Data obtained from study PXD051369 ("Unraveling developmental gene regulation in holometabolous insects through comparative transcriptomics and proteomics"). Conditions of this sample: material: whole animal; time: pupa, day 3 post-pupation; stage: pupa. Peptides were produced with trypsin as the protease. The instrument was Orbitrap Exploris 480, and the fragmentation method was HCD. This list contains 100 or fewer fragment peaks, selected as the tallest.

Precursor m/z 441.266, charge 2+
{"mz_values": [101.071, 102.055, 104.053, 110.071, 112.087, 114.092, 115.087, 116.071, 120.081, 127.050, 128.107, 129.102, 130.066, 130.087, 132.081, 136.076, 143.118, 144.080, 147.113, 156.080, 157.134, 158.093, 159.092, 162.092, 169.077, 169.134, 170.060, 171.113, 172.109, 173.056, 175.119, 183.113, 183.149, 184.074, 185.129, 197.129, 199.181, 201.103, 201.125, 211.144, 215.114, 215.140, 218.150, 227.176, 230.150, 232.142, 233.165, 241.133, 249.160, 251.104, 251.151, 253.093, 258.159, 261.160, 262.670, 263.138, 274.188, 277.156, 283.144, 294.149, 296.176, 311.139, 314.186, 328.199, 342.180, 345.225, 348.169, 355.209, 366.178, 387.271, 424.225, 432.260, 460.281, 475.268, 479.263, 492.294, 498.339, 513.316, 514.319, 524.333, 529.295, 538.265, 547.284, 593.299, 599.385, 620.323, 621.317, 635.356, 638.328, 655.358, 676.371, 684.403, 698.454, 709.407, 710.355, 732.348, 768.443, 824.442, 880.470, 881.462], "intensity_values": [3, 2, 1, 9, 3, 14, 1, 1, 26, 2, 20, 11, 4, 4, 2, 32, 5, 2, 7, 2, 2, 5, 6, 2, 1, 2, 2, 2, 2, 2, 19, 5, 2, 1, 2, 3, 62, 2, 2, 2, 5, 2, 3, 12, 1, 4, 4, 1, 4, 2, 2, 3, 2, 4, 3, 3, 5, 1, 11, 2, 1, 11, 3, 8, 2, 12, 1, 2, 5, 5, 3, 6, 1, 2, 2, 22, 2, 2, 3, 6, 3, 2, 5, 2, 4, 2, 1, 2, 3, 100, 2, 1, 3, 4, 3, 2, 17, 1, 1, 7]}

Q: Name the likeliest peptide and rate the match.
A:
- IIYFLGR 0.99

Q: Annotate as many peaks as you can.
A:
- 655.36: y5
- 199.18: a2
- 136.08: imm(Y)
- 120.08: imm(F)
- 492.29: y4
- 175.12: y1
- 768.44: y6
- 345.23: y3
- 227.18: b2
- 311.14: int YF
- 283.14: int YF-CO
- 328.20: y3-NH3
- 432.26: precursor-H2O++
- 143.12: int LG-CO
- 215.11: y2-NH3
- 158.09: y1-NH3
- 232.14: y2
- 261.16: int FL
- 249.16: int IY-CO
- 233.17: int FL-CO
- 424.23: int IYF
- 638.33: y5-NH3
- 112.09: imm(R-NH3)
- 171.11: int LG
- 475.27: y4-NH3
- 277.16: int IY

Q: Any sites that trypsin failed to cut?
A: No missed cleavages.

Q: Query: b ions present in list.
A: b2.

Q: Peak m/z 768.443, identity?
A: m/z 768.443 = y6; the last 6 residues (IYFLGR), charge 1+.

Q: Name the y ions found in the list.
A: y1, y2, y3, y4, y5 and y6.